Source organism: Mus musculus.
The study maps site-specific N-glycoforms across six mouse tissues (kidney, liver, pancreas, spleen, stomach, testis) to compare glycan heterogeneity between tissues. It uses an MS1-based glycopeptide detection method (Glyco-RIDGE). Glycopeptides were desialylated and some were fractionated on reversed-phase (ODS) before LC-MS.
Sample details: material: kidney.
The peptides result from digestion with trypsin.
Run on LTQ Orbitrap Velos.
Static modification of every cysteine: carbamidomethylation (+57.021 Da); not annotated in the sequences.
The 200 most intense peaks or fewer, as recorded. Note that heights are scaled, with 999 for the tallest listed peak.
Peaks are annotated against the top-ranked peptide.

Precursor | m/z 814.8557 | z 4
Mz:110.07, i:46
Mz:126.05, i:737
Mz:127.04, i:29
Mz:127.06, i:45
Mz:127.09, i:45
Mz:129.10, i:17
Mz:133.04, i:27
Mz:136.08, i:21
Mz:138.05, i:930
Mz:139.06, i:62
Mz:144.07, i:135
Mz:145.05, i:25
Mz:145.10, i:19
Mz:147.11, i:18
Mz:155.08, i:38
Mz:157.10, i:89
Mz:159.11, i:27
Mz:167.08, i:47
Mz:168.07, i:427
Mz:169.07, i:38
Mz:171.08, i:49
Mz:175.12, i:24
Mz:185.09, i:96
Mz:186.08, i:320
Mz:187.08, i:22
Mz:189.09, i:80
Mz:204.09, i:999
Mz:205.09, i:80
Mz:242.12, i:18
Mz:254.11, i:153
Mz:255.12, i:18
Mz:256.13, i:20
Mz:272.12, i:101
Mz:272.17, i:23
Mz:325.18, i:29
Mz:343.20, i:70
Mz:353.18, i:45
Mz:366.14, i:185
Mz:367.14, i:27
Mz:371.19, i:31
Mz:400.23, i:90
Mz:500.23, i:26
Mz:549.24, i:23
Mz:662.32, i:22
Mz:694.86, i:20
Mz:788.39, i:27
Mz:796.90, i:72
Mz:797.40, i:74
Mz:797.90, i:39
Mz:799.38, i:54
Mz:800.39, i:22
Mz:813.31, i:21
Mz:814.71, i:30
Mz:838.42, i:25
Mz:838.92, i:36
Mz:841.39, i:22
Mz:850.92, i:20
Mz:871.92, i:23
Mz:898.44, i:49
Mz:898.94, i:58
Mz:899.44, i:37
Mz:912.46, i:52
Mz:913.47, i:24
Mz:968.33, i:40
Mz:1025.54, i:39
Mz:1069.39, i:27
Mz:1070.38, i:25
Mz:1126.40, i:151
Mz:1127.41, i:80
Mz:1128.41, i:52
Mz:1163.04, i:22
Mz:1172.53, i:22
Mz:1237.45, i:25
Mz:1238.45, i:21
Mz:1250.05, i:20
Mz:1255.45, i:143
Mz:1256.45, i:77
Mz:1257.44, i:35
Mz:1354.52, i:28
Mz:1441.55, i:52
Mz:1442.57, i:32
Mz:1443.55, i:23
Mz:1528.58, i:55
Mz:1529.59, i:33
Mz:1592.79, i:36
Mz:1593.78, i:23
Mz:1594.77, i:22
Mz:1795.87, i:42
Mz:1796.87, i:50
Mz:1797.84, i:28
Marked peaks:
imm(H)	110.07
ox HexNAc fragment	138.05
ox HexNAc fragment iso1	139.06
ox HexNAc fragment	144.07
ox HexNAc-2H2O	168.07
ox HexNAc-2H2O iso1	169.07
int. ST-H2O	171.08
y1+	175.12
ox HexNAc-H2O	186.08
ox HexNAc-H2O iso1	187.08
int. ST	189.09
ox HexNAc	204.09
ox HexNAc iso1	205.09
y2+	272.17
ox HexHexNAc	366.14
ox HexHexNAc iso1	367.14
y3+	400.23
y5+	662.32
Y0++	796.90
Y0++ iso1	797.40
Y0++ iso2	797.90
y6+	799.38
y6+ iso1	800.39
Y1++	898.44
Y1++ iso1	898.94
Y1++ iso2	899.44
y7+	912.46
y8+	1025.54
Y0+	1592.79
Y0+ iso1	1593.78
Y0+ iso2	1594.77
Y1+	1795.87
Y1+ iso1	1796.87
Candidates, best first:
1. N(HexNAc5Hex4)STQHIIHFDQPR (prob. 0.90)
Formula: C133H210N28O66; Theoretical neutral mass: 3255.3937 Da; Precursor mass error: -0.0 ppm; Share of listed intensity explained: 58%; Backbone bonds with an ion: 7 of 12; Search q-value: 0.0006; From protein: Neprilysin (Mme, Q61391); Precursor neutral mass: 3255.394 Da; Residues the ladder does not order: N1-H5, F9-D10